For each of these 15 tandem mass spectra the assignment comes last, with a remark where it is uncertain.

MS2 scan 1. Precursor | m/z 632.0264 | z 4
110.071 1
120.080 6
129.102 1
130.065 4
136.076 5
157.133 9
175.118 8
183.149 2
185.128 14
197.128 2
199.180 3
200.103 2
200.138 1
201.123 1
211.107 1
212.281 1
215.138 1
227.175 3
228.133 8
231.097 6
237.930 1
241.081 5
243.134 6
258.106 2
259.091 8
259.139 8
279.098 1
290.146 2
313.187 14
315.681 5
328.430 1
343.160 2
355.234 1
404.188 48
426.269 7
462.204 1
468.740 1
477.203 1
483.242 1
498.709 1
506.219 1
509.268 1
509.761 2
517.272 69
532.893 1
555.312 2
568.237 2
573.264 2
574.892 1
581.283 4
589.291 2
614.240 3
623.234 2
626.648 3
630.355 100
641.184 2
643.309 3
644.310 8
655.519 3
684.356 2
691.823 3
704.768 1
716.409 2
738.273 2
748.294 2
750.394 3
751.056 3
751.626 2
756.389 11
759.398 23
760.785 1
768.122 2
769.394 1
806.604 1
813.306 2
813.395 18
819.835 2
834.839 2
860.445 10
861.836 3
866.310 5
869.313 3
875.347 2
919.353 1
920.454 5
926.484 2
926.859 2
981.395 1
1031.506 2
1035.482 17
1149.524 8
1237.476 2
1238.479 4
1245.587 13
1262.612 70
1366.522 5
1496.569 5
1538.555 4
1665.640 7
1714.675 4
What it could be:
- IAQLEEELEEEQGNTELINDR with an iron(III) ion in place of three protons (+52.911 Da); the site is not settled: 90%
Peak identities: y5 630.36; y4 517.27; y3 404.19; y6 759.40; b7 813.40; b2 185.13; b3 313.19; y7 860.45; a2 157.13; y1 175.12; IN internal 228.13; EE internal 259.09; y4²⁺ 259.14; b14 1665.64; b4 426.27; LE internal 243.13; TE internal 231.10; b11 1366.52; y5²⁺ 315.68; EE-H2O internal 241.08; LI internal 227.18; LI-CO internal 199.18; y2 290.15; AQ internal 200.10; y9 1031.51; b6 684.36; b5 555.31; EQ internal 258.11; b8 926.48; b10 1237.48; IND internal 343.16; LE-CO internal 215.14; IN-CO internal 200.14

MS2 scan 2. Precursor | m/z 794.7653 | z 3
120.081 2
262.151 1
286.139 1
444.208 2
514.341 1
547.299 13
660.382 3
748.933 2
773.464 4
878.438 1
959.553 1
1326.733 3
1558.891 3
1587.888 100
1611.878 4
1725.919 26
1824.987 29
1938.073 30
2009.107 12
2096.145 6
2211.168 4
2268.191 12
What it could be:
- LGDSALVNDVLQELIQTGSRPR at M+1: 90%
Matched intensity: 49%
Order not fixed by the main ion series: V10-R22
Peak identities: y17 1938.07; y16 1824.99; y15 1725.92; y21 2268.19; y18 2009.11; y19 2096.15; y14 1611.88; y20 2211.17; y13²⁺ 748.93; b5 444.21; b3 286.14

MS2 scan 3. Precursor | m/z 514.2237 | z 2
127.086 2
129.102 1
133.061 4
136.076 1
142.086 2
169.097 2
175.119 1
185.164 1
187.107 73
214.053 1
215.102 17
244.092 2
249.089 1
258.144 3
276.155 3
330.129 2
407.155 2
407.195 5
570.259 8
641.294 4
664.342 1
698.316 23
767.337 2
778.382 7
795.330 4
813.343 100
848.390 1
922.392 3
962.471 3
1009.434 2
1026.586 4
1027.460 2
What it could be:
- DVDGAYMT[Formyl]K: 90%
Mass error: +0.0 ppm
Matched intensity: 87%
Order not fixed by the main ion series: D1-V2, T8-K9
Peak identities: y7 813.34; a2 187.11; y6 698.32; b2 215.10; y4 570.26; y3 407.20; y7-H2O 795.33; y5 641.29; y2 276.16; y2-H2O 258.14; b3 330.13; DGAY internal 407.16; DGA internal 244.09; y1-H2O 129.10; Y immonium 136.08

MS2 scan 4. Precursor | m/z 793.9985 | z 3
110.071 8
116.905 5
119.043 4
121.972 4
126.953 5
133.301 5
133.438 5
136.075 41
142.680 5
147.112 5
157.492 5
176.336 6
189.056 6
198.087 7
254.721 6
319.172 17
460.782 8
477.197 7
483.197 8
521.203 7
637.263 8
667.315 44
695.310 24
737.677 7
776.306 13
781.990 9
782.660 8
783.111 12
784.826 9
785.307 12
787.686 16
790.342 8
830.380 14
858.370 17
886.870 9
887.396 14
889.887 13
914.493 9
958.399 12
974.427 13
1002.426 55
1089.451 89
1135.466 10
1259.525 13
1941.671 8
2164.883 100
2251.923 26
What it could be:
- QSSYGQHGSGSSQSS[Formyl]GYGQYGSR: 25%
- QSSYGQHGSGSSQS[Formyl]SGYGQYGSR: 15%
- something unlisted: 60%
The doubt is over which residue is modified.
Peak identities under the best match: y21 2164.88; y10 1089.45; y9 1002.43; y6 667.32; Y immonium 136.08; y22 2251.92; y3 319.17; y8 887.40; y7 830.38; b13-H2O²⁺ 637.26; H immonium 110.07; b2-H2O 198.09

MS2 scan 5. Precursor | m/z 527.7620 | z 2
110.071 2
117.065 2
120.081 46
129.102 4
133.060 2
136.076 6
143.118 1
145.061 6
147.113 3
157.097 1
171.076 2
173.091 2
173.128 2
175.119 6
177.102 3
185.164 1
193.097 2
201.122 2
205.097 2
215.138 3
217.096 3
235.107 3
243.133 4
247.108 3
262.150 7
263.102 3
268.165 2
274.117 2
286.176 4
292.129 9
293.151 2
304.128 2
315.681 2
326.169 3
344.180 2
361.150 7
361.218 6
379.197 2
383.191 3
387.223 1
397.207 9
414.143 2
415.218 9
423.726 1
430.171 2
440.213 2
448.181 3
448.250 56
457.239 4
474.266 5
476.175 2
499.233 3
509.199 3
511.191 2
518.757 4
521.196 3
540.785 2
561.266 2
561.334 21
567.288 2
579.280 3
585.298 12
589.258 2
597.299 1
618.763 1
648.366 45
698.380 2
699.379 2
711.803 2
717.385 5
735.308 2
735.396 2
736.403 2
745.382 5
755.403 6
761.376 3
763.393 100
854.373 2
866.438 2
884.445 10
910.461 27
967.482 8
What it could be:
- SGFS[Formyl]SISVSR: 85%
- something unlisted: 15%
Mass error: +0.3 ppm
Matched intensity: 68%
Order not fixed by the main ion series: none
Peak identities: y7 763.39; y4 448.25; F immonium 120.08; y6 648.37; y8 910.46; y5 561.33; b3 292.13; y9 967.48; y2 262.15; y3 361.22; b2 145.06; y1 175.12; y7-H2O 745.38; parent-H2O²⁺ 518.76; FS[Formyl] internal 263.10; GF-CO internal 177.10; FS[Formyl]-CO internal 235.11; SI internal 201.12; y6-H2O²⁺ 315.68; a2 117.07; GF internal 205.10; b6-H2O 589.26; b3-H2O 274.12; SI-CO internal 173.13; b5-H2O 476.18; SISV internal 387.22

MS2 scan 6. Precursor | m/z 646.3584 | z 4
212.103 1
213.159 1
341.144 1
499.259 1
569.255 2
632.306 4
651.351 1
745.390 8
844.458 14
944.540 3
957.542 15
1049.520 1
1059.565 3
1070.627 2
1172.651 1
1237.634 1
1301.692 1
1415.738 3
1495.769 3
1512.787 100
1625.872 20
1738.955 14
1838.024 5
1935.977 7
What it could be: unknown

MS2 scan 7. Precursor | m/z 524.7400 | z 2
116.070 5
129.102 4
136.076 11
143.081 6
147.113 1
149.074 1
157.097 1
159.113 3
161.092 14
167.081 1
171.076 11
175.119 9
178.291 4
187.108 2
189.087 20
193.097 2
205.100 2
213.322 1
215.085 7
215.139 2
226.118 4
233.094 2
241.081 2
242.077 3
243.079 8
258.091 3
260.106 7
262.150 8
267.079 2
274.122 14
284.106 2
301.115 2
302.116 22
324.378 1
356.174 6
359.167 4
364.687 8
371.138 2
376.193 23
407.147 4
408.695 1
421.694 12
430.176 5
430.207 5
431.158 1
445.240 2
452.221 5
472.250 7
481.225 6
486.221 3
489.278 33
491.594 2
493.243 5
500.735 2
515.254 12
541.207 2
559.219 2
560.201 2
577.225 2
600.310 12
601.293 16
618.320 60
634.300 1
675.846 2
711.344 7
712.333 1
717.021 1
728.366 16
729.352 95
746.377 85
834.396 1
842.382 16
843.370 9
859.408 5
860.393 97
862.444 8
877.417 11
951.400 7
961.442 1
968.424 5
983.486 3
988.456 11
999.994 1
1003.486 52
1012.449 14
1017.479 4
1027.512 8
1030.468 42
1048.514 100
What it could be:
- STMQ[Ammonia-loss]ELNSR: 75%
- something unlisted: 25%
Peak identities: y7 860.39; y6 729.35; y5 618.32; y4 489.28; y3 376.19; b3-H2O 302.12; b2 189.09; y7-H2O 842.38; y5-NH3 601.29; a2 161.09; y7-H2O²⁺ 421.69; y5-H2O 600.31; b2-H2O 171.08; y7-NH3 843.37; y1 175.12; y2 262.15; MQ[Ammonia-loss] internal 243.08; MQ[Ammonia-loss]-CO internal 215.09; y6-H2O 711.34; y4-NH3 472.25; y8²⁺ 481.23; y6-H2O²⁺ 356.17; y3-NH3 359.17; b5 560.20; TM-CO internal 205.10; Q[Ammonia-loss]E internal 241.08; TM internal 233.09; b4 431.16; y8 961.44

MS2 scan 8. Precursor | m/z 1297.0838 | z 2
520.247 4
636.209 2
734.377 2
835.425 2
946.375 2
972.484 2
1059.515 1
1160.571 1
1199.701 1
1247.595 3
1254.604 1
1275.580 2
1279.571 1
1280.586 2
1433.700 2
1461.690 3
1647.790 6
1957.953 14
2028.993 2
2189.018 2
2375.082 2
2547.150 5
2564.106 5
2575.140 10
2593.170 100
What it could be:
- MSGEC[Carbamidomethyl]APNVSVS[Formyl]VSTSHTTISGGGSR: 40%
- MSGEC[Carbamidomethyl]APNVS[Formyl]VSVSTSHTTISGGGSR: 30%
- MSGEC[Carbamidomethyl]APNVSVSVS[Formyl]TSHTTISGGGSR: 15%
- something unlisted: 15%
The doubt is over which residue is modified.
Peak identities under the best match: parent 2593.17; y20 1957.95; y17 1647.79; y6 520.25; y15 1461.69; y13 1247.60; y21 2028.99; y22 2189.02; y24 2375.08; y10 972.48; y9 835.43; b9 946.38; y8 734.38; b6 636.21; y11 1059.52; y12 1160.57

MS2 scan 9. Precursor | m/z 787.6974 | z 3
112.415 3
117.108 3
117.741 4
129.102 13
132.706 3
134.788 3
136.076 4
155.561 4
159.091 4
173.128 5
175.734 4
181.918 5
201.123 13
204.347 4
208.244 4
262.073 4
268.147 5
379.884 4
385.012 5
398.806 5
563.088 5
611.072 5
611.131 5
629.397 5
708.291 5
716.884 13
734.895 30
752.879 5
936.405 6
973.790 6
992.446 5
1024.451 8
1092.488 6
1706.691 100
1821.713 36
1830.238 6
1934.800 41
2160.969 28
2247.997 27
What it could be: not identified

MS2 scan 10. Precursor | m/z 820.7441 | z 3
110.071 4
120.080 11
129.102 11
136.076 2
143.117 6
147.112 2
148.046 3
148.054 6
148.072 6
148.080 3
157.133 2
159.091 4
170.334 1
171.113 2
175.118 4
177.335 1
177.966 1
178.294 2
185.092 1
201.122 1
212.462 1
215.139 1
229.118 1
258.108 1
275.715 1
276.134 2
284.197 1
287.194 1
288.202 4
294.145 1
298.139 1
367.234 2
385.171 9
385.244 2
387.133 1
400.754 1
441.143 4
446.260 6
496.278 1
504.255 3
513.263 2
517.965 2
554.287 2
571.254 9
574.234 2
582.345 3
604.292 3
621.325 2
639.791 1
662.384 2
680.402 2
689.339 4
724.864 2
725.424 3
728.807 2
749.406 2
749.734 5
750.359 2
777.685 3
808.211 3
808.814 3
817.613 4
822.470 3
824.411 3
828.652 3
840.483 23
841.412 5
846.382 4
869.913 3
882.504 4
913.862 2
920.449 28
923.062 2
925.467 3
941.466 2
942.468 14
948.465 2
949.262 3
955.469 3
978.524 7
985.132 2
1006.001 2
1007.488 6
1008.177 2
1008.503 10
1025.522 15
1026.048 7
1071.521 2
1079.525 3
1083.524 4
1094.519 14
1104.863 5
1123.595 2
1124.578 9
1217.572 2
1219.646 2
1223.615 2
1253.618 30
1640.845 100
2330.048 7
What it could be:
- TPSPLALEDTVELSSPPLS[Phospho]PTTK: 70%
- TPSPLALEDTVELSS[Phospho]PPLSPTTK: 20%
The doubt is over which residue is modified.
Peak identities under the best match: b12 1253.62; y8 920.45; b10 1025.52; y10 1094.52; y1-H2O 129.10; b11 1124.58; y9 1007.49; y4 446.26; y20-NH3²⁺ 1079.53; y8-H3PO4 822.47; y11²⁺ 604.29; y7-H3PO4 725.42; y1 147.11; a2 171.11; b7 680.40; b7-H2O 662.38; b5 496.28

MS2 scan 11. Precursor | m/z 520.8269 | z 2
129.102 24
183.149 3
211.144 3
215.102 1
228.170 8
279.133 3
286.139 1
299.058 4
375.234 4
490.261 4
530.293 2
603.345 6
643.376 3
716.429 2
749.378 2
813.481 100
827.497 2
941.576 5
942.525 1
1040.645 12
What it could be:
- VKPLLN[Deamidated]SIR: 99%
Mass error: +0.3 ppm
Matched intensity: 76%
Order not fixed by the main ion series: S7-R9
Peak identities: y7 813.48; parent 1040.65; b2 228.17; y5 603.35; y8 941.58; y4 490.26; y3 375.23; b2-NH3 211.14; y6 716.43

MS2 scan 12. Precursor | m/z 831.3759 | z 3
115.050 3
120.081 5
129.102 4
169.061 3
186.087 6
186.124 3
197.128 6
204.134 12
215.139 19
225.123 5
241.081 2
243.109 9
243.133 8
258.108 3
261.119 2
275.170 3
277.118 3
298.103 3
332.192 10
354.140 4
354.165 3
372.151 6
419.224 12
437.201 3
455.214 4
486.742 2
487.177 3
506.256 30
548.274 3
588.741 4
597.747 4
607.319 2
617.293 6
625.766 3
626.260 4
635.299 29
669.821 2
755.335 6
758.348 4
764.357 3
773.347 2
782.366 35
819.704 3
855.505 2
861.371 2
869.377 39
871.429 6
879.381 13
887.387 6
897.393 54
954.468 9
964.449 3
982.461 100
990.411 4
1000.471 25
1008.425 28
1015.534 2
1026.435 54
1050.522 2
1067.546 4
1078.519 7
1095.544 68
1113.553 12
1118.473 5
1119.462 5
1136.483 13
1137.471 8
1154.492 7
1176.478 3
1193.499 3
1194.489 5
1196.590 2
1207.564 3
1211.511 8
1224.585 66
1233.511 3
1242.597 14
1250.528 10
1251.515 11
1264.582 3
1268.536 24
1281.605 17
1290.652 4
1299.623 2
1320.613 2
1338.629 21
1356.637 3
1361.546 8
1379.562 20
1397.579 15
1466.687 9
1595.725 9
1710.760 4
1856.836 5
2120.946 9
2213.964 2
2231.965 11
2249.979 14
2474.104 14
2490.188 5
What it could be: unassigned

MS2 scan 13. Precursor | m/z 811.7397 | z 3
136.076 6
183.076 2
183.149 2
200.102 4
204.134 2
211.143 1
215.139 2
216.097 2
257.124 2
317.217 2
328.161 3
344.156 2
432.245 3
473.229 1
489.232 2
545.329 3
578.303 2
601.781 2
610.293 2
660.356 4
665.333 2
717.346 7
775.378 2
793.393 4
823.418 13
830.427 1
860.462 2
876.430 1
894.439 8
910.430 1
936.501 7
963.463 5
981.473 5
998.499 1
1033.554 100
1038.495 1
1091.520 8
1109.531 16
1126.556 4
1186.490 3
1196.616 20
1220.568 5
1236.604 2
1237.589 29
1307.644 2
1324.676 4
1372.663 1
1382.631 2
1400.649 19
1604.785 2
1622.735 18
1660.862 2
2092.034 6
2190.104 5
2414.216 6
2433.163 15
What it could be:
- QLALEDAKEGYRYGLEC[Carbamidomethyl]LFR at M+2: 25%
- something unlisted: 75%
Peak identities: y7 894.44; y11²⁺ 717.35; b18-H2O 2092.03; Y immonium 136.08; b9-NH3 981.47; y18 2190.10; b16-NH3²⁺ 910.43; b10-NH3 1038.50; b9 998.50; y7-H2O 876.43

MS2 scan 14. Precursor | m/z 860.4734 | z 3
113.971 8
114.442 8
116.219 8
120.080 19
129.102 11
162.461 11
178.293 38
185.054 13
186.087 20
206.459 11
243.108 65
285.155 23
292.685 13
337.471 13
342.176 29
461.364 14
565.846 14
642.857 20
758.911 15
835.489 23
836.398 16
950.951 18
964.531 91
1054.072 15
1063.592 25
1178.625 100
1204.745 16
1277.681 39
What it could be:
- [Carbamidomethyl]-GQVLPAHTLLNTVDVELIYEGIK: 20%
- GQVLPAH[Carbamidomethyl]TLLNTVDVELIYEGIK: 10%
- something unlisted: 70%
The doubt is over which residue is modified.
Peak identities under the best match: y10 1178.63; y8 964.53; b2 243.11; b3 342.18; y9 1063.59; y7 835.49; b12-H2O²⁺ 642.86; b14²⁺ 758.91; y19-H2O²⁺ 1054.07; y1-H2O 129.10

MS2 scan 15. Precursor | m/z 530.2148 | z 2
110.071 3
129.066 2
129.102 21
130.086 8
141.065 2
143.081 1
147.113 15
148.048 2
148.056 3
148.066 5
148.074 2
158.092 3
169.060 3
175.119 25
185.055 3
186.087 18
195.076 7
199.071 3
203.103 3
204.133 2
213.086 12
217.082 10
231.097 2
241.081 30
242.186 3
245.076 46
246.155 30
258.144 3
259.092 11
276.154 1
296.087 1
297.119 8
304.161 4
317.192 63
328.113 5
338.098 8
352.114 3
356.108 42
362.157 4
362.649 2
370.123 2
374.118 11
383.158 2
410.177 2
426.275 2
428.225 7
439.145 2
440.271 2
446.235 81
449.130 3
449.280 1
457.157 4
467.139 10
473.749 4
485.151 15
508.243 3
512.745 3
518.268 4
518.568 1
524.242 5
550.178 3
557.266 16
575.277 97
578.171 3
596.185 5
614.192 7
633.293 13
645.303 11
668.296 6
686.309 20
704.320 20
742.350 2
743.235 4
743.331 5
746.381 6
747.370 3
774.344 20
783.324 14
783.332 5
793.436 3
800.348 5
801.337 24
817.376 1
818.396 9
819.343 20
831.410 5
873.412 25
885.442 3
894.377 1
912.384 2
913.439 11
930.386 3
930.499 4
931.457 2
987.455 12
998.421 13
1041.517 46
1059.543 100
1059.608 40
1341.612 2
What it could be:
- EEDE[Dehydrated]EEAAR: 60%
- EED[Dehydrated]EEEAAR: 25%
- something unlisted: 15%
The doubt is over which residue is modified.
Peak identities under the best match: y5 575.28; y4 446.24; y3 317.19; ED internal 245.08; b3-H2O 356.11; y2 246.16; b2-H2O 241.08; y1 175.12; y7 801.34; y6 686.31; y5-H2O 557.27; b4 485.15; y7-H2O 783.32; b2 259.09; b3 374.12; ED-CO internal 217.08; b4-H2O 467.14; y4-H2O 428.23; b5 614.19; y6-H2O 668.30; b5-H2O 596.19; b6 743.24; a4 457.16; y1-NH3 158.09; y8 930.39; E[Dehydrated]EE-H2O internal 352.11; a2 231.10; E[Dehydrated]EE internal 370.12; AA internal 143.08

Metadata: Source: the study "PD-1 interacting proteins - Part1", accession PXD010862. The origin of the sample is Mus musculus. The protein sample was treated with trypsin for digestion. Acquisition was done on Orbitrap Fusion Lumos. The peak lists were processed by MaxQuant, which moves fragments of known charge to their 1+ m/z.